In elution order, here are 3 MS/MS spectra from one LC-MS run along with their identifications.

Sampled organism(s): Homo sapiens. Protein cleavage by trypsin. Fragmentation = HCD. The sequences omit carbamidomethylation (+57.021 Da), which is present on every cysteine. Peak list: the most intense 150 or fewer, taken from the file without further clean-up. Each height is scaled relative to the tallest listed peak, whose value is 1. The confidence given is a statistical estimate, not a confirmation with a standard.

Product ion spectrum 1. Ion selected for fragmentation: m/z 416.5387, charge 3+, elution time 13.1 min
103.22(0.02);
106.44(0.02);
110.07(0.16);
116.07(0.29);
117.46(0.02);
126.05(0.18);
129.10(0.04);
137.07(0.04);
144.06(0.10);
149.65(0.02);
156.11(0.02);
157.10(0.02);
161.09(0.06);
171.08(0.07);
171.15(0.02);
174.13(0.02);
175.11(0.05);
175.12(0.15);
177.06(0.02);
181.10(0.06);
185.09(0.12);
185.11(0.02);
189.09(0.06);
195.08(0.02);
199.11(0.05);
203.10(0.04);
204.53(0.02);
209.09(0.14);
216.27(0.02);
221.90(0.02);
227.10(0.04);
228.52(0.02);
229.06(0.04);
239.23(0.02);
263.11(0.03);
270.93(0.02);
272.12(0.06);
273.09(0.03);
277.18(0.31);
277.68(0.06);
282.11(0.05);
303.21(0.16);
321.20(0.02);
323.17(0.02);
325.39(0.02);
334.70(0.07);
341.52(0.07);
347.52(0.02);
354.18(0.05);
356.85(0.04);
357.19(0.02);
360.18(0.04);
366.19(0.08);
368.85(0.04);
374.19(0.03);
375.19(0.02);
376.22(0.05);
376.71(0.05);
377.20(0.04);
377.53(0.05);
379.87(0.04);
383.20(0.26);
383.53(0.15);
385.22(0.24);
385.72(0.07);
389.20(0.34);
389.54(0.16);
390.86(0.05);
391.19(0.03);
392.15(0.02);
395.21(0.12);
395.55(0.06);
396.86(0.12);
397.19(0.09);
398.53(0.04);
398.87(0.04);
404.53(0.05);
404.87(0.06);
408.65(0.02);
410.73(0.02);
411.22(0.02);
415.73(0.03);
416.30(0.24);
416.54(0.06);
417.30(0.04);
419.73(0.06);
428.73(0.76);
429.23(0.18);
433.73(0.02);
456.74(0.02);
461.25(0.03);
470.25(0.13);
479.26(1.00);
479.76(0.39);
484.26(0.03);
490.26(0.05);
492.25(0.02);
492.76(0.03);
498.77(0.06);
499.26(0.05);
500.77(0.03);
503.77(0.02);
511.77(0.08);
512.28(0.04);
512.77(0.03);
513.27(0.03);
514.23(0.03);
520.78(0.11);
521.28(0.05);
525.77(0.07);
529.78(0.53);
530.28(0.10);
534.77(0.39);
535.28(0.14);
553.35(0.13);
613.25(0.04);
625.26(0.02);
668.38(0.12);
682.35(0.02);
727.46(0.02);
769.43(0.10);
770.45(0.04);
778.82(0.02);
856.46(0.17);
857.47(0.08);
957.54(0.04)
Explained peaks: 175.12 is y1, 303.21 is y2, 553.35 is y4, 277.18 is y4++, 668.38 is y5, 334.70 is y5++, 769.43 is y6, 385.22 is y6++, 856.46 is y7, 428.73 is y7++, 479.26 is y8++, 529.78 is y9++, 392.15 is b3, 376.22 is y6-H2O++, 419.73 is y7-H2O++, 470.25 is y8-H2O++, 520.78 is y9-H2O++, 227.10 is b2-CH4SO, 273.09 is b2-H2O, 263.11 is a2, 395.21 is parent-CH4SO+++, 161.09 is internal-TS-CO, 171.08 is internal-TS-H2O, 175.11 is internal-TT-CO, 185.09 is internal-TT-H2O, 189.09 is internal-TS, 203.10 is internal-TT, 110.07 is Imm-H, 277.68 is y4++ isotope, 385.72 is y6++ isotope, 429.23 is y7++ isotope, 479.76 is y8++ isotope, 521.28 is y9-H2O++ isotope, 530.28 is y9++ isotope, 857.47 is y7 isotope
Peptide: [Acetyl]-M[Oxidation]TTSTDHLKR 0.99
Calculated mass: 1246.5976 Da | Error: -2.7 ppm | Protein: Integrin alpha-1 (ITGA1, P56199) | Location: 1047-1056

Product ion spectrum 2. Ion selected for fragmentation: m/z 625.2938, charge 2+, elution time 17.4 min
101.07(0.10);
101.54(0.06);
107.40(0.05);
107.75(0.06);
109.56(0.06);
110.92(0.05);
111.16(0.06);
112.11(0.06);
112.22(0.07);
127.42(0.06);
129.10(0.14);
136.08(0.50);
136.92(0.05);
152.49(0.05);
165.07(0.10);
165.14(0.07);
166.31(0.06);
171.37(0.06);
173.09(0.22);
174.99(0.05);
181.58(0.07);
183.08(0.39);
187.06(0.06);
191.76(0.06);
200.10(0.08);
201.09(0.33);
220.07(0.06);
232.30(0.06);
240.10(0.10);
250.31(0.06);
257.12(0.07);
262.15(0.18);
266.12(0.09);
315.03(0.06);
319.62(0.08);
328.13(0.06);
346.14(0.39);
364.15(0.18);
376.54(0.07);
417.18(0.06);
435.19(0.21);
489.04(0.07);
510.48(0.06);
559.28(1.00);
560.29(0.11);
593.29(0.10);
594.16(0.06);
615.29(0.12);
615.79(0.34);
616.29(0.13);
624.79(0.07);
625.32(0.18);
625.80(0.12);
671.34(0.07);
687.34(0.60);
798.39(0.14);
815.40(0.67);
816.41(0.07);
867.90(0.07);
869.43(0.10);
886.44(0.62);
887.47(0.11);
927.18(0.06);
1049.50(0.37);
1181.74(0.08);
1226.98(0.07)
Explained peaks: 262.15 is y2, 559.28 is y5, 687.34 is y6, 815.40 is y7, 886.44 is y8, 1049.50 is y9, 201.09 is b2, 364.15 is b3, 435.19 is b4, 798.39 is y7-NH3, 183.08 is b2-H2O, 346.14 is b3-H2O, 417.18 is b4-H2O, 173.09 is a2, 200.10 is internal-AQ, 257.12 is internal-QQ, 101.07 is Imm-Q, 136.08 is Imm-Y, 560.29 is y5 isotope
Peptide: [Acetyl]-ASYAQQPAESR 0.99
Calculated mass: 1248.5735 Da | Error: -0.3 ppm | Protein: Basement membrane-specific heparan sulfate proteoglycan core protein (HSPG2, P98160) | Location: 1091-1101

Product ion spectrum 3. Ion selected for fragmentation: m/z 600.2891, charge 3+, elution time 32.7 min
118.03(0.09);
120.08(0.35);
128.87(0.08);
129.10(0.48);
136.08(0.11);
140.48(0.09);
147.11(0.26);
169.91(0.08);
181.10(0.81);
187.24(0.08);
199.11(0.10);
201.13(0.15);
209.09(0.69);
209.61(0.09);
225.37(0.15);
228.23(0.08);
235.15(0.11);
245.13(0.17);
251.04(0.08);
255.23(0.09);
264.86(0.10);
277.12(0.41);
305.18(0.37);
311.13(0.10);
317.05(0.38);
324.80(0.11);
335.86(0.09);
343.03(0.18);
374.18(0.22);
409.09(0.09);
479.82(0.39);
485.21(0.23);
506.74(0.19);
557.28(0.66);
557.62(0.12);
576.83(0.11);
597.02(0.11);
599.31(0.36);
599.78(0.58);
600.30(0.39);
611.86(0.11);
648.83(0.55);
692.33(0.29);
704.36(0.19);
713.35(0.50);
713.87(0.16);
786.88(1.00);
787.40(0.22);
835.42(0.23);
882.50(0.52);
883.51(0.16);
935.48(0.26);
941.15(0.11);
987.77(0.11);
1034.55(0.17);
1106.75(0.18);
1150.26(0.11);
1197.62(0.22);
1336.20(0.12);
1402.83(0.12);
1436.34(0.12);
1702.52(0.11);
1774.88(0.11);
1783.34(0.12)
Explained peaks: 147.11 is y1, 305.18 is y3, 692.33 is y7, 648.83 is y12++, 713.35 is y13++, 786.88 is y14++, 557.28 is y15+++, 374.18 is b3, 129.10 is y1-H2O, 209.09 is b2-H2O, 485.21 is b4-H2O, 199.11 is a2, 120.08 is Imm-F, 136.08 is Imm-Y
Peptide: [Acetyl]-SPFEVYVDKSQGDASK 0.90
Calculated mass: 1797.8421 Da | Error: +1.9 ppm | Protein: Filamin-A (FLNA, P21333) | Location: 368-383